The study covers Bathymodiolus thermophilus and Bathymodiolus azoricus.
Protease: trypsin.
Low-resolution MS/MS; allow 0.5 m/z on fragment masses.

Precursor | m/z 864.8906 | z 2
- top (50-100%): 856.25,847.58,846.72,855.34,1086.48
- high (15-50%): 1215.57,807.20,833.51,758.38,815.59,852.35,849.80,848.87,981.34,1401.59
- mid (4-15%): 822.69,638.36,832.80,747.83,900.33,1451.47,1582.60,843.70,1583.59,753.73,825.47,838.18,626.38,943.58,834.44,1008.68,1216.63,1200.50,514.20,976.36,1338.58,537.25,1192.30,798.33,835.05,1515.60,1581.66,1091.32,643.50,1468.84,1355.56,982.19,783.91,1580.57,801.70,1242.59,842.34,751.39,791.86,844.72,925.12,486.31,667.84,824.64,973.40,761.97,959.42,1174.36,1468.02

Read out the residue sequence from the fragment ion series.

The 2+ precursor at m/z 864.8906 corresponds to a neutral mass of 1727.767 Da.

y ladder, starting at 19.018 for water plus a proton, read from the C-terminus:
y ion 537.25: +518.23 = an open gap
y ion 638.36: +101.11 = T
y ion 900.33: +261.97 = perhaps D + F, or D + M(+15.99), or M + M, or V + Y (order unknown)
y ion 1086.48: +186.15 = W
y ion 1215.57: +129.09 = E
y ion 1401.59: +186.02 = W
y ion 1515.60: +114.01 = N
Last y -> MH+ (whole peptide): 213.17 = perhaps G + R, or N + V (order unknown)

b series, N-terminal residue first, counted from a proton (1.007):
b ion 514.20: +513.19 = an open gap
b ion 976.36: +462.16 = an open gap
b ion 1091.32: +114.96 = D
b ion 1355.56: +264.24 = perhaps T + Y (order unknown)
b ion 1582.60: +227.04 = perhaps A + R, or K/Q + V, or L/I + N (order unknown)
Mass difference, last b ion to MH+ minus H2O: 128.16 = K/Q

Across the two ladders, b 976.36 to the complement of y 900.33: 146.91 = perhaps F, or M(+15.99)
Across the two ladders, b 1355.56 to the complement of y 537.25: 163.03 = Y

What the steps support is [213.17 Da]NWEW[146.91 Da]DTY[227.04 Da](K/Q); they leave the rest open.

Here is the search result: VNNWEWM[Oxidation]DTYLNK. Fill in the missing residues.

213.17: VN, 213.111 by calculation
146.91: M[Oxidation], 147.035 by calculation
227.04: LN, 227.127 by calculation
Whole peptide: calculated 1727.761 Da, measured 1727.767.

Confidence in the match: very strong
Peak annotations: 486.31: a4 | 514.20: b4 | 537.25: y4 | 638.36: y5 | 758.38: y11(2+) | 815.59: y12(2+) | 856.25: prec-H2O(2+) | 900.33: y7 | 959.42: b7-NH3 | 976.36: b7 | 1086.48: y8 | 1091.32: b8 | 1174.36: b9-H2O | 1215.57: y9 | 1216.63: y9 M+1 | 1338.58: b10-NH3 | 1355.56: b10 | 1401.59: y10 | 1515.60: y11 | 1582.60: b12 | 1583.59: b12 M+1